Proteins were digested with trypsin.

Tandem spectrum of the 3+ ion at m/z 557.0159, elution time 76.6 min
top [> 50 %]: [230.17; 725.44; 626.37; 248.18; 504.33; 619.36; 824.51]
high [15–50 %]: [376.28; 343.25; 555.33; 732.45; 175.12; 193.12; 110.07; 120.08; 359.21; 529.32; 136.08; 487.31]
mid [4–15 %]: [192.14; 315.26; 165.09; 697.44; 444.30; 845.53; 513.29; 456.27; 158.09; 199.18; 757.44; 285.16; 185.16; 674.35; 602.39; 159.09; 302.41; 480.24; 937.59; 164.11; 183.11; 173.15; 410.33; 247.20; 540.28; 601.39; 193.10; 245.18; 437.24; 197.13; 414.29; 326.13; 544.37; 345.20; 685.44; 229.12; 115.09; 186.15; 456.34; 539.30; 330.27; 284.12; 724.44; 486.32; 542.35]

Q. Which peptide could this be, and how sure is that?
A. [+229.1629]-LPDAVVIIDQK[+229.1629] - 0.99

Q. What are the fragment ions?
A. int. ID 229.12; cleaved tag 230.17; int. PDA 284.12; a1 315.26; b1 343.25; y1 376.28; y2-H2O 486.32; y2-NH3 487.31; y2 504.33; b3 555.33; y3 619.36; b4 626.37; a5 697.44; b5 725.44; y4 732.45; b6 824.51; y5 845.53; b7 937.59

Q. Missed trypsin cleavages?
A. No missed sites.

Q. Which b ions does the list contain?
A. b1, b3, b4, b5, b6 and b7.

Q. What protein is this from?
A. Small ribosomal subunit protein uS2 (rpsB, Q31K59), residues 157 to 167; number of other genes with the same peptide: 1.

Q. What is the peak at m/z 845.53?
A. The ion observed at m/z 845.53 is y5. It represents the last 5 residues (IIDQK), charge 1+.